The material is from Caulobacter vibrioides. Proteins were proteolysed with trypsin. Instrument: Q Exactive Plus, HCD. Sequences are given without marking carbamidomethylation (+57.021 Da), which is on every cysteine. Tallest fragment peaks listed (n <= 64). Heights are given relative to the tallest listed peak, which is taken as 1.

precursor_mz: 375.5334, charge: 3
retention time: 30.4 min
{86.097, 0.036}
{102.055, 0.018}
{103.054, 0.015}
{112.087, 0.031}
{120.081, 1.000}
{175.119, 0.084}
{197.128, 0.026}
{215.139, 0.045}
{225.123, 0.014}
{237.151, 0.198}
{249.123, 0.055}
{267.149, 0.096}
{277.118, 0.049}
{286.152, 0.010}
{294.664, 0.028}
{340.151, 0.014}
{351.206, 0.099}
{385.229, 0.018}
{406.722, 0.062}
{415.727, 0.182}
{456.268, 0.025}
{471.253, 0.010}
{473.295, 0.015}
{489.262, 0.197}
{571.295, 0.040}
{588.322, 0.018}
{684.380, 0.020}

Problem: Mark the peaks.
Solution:
175.119 → y1
473.295 → y4
237.151 → y4(2+)
588.322 → y5
294.664 → y5(2+)
351.206 → y6(2+)
415.727 → y7(2+)
489.262 → y8(2+)
385.229 → y3-NH3
456.268 → y4-NH3
571.295 → y5-NH3
286.152 → y5-NH3(2+)
684.380 → y6-NH3
406.722 → y7-H2O(2+)
267.149 → a2
249.123 → int(FE-CO)
277.118 → int(FE)
86.097 → imm L/I
102.055 → imm E
112.087 → imm R-NH3
120.081 → imm F

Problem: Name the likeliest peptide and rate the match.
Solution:
1. FFELDAARR [almost certain]

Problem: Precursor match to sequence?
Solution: The expected m/z is 375.5331, making the error +0.8 ppm.